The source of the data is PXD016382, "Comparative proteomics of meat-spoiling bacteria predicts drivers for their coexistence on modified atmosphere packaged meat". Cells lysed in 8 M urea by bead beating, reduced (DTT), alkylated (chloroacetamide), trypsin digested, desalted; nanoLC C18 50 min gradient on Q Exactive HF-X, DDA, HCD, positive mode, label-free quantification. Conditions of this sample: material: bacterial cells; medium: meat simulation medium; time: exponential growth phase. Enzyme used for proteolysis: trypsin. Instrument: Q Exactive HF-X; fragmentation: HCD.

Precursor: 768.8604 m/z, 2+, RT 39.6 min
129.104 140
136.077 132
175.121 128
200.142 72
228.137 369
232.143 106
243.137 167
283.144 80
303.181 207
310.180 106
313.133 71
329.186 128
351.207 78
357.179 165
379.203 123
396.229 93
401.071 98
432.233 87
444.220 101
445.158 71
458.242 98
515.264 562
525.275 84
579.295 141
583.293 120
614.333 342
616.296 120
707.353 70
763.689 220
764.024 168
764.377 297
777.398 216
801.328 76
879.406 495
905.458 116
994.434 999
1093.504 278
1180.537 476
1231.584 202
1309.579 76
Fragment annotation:
- 175.12: y1
- 303.18: y3
- 579.30: y5
- 707.35: y6
- 764.38: y7
- 879.41: y8
- 994.43: y9
- 1093.50: y10
- 1180.54: y11
- 1309.58: y12
- 228.14: b3
- 357.18: b4
- 525.28: b6-H2O
- 200.14: a3
- 329.19: a4
- 243.14: internal LE
First choice: GGLESVDN[Deamidated]GQFEGAR
Certainty: confident
Runners-up: none found
PTMs: deamidation on N8
Elemental formula: C63H97N19O26
Monoisotopic mass: 1535.6852 Da
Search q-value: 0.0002
Measured neutral mass: 1535.706 Da
Order not fixed by the main ion series: G1-L3, F11-E12, G13-A14